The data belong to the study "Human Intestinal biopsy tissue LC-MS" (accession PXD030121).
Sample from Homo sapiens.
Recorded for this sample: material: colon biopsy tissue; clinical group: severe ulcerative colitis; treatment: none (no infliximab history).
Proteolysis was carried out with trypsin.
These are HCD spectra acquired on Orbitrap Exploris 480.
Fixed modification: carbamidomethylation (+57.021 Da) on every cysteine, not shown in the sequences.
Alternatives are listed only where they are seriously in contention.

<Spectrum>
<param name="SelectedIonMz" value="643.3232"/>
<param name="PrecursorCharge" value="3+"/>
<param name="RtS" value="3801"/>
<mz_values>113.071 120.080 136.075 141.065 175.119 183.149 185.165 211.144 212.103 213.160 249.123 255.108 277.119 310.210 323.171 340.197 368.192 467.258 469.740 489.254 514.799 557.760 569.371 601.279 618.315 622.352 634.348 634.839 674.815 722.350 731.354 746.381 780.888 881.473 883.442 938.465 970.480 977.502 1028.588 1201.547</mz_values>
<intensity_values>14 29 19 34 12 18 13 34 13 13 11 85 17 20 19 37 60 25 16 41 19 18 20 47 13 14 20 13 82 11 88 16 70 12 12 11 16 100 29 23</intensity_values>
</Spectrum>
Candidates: {"(carb)-PNIVLFSGSSHQDLSQR": "80%"}
Assigned peaks: y13^2+ 731.354, b2 255.108, y12^2+ 674.815, y14^2+ 780.888, b3 368.192, y11^2+ 601.279, a3 340.197, b1 141.065, immonium F 120.080, b4 467.258, y11 1201.547, y10^2+ 557.760, y6 746.381, y8 970.480, a1 113.071, IV-CO internal 185.165, IV internal 213.160, y5 618.315, y1 175.119, y7 883.442, y13-H2O^2+ 722.350